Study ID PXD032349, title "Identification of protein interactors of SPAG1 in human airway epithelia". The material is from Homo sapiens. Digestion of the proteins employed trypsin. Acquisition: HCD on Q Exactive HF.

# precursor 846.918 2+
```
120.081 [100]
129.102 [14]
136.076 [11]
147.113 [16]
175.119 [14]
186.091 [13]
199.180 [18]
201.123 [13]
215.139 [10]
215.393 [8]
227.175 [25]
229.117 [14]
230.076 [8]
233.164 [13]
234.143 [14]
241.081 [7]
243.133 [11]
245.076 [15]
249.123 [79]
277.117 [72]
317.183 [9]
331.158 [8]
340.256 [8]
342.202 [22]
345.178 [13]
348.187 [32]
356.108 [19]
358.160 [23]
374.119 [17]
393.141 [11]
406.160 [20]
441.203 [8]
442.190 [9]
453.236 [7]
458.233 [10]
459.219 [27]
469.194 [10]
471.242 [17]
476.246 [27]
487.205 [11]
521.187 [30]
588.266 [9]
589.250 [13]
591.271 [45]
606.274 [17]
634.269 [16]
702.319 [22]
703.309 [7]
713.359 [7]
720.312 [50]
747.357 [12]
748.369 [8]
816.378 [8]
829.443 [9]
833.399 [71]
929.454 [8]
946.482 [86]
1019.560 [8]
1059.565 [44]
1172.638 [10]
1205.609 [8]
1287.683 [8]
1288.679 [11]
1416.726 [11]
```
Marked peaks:
- 147.11: y(1) +K
- 234.14: y(2) +S
- 348.19: y(3) +N
- 476.25: y(4) +Q
- 591.27: y(5) +D
- 720.31: y(6) +E
- 833.40: y(7) +L
- 946.48: y(8) +L
- 1059.57: y(9) +L
- 1287.68: y(11) +DL
- 1416.73: y(12) +E
- 277.12: b(2) +FE
- 406.16: b(3) +E
- 521.19: b(4) +D
- 634.27: b(5) +L
- 747.36: b(6) +L
- 129.10: y(1)-18
- 331.16: y(3)-17
- 458.23: y(4)-18
- 459.22: y(4)-17
- 816.38: y(7)-17
- 929.45: y(8)-17
- 249.12: a(2)
- 606.27: a(5)
- 199.18: int LL-28
- 201.12: int DL-28
- 215.14: int LE-28
- 227.18: int LL
- 229.12: int DL
- 243.13: int LE
- 245.08: int ED
- 340.26: int LLL
- 342.20: int DLL
- 356.11: int EED-18
- 358.16: int EDL
- 374.12: int EED
- 471.24: int EDLL
- 487.21: int EEDL
- 120.08: F immonium
- 1288.68: y(11)+i
Call: FEEDLLLLEDQNSK - 0.99
Theoretical neutral mass: 1691.8254 Da | Cleavages seen: 12 of 13 | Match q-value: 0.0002 | Protein match: Myosin-14 (MYH14, Q7Z406) | Residues: 1000-1013 | Organism: Homo sapiens | Neutral mass: 1691.821 Da | Order taken from the database: F1-E2